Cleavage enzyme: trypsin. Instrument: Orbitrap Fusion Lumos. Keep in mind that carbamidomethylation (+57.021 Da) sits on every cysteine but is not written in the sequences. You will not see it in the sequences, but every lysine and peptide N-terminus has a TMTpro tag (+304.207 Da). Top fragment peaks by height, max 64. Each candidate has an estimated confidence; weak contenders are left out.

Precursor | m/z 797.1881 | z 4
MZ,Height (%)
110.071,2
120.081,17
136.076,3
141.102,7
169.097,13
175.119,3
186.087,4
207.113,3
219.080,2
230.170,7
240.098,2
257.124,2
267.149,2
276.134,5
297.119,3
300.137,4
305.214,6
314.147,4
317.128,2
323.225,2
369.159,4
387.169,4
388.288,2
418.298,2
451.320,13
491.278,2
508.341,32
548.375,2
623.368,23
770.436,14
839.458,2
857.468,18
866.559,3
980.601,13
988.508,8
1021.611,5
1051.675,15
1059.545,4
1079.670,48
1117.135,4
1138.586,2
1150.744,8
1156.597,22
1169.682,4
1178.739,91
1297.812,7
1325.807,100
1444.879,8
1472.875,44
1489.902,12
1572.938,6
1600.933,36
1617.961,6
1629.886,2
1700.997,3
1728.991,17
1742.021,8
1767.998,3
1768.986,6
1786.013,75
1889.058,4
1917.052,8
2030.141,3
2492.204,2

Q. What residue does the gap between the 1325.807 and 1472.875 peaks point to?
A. The observed gap, 147.068, agrees with the residue mass of phenylalanine (F), 147.068.

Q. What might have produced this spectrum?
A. KENVVFFQQGMLPAMSFDGK
Confidence in the match: firm, 99%

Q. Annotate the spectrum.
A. 451.32 (y1), 508.34 (y2), 623.37 (y3), 770.44 (y4), 857.47 (y5), 988.51 (y6), 1059.55 (y7), 1156.60 (y8), 866.56 (b2), 980.60 (b3), 1079.67 (b4), 1178.74 (b5), 1325.81 (b6), 1472.88 (b7), 1600.93 (b8), 1728.99 (b9), 1786.01 (b10), 1917.05 (b11), 2030.14 (b12), 839.46 (y5-18), 1138.59 (y8-18), 1768.00 (b10-18), 1768.99 (b10-17), 1051.68 (a4), 1150.74 (a5), 1297.81 (a6), 1444.88 (a7), 1572.94 (a8), 1701.00 (a9), 1889.06 (a11), 141.10 (internal PA-28), 169.10 (internal PA), 186.09 (internal QG), 219.08 (internal MS), 257.12 (internal QQ), 276.13 (internal FQ), 300.14 (internal PAM), 314.15 (internal QQG), 317.13 (internal QGM), 387.17 (internal PAMS), 120.08 (imm(F)), 305.21 (whole tag)